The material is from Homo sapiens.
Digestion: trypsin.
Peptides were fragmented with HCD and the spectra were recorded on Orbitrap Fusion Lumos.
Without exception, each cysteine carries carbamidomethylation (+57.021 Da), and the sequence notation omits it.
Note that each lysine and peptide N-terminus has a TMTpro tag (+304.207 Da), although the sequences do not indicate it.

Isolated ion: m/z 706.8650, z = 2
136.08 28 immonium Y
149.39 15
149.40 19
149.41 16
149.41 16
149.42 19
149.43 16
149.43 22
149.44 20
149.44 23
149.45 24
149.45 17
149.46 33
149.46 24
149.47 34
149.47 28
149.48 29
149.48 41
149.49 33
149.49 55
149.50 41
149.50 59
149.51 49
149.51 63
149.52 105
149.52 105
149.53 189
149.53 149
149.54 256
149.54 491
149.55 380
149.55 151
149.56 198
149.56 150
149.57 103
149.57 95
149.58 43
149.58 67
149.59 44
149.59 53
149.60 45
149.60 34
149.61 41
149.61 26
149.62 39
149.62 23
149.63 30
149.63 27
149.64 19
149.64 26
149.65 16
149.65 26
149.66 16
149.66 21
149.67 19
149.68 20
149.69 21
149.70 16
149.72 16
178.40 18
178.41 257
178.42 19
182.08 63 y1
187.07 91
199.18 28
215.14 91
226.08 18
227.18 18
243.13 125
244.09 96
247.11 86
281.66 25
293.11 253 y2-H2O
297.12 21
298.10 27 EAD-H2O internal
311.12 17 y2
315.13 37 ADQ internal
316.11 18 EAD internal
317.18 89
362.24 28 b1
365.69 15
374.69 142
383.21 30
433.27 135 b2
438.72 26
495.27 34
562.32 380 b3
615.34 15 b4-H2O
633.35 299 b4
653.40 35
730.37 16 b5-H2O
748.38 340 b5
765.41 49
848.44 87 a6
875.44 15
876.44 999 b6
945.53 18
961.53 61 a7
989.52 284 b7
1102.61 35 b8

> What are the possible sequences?
GAEADQIIEY
Chance of being right: 99%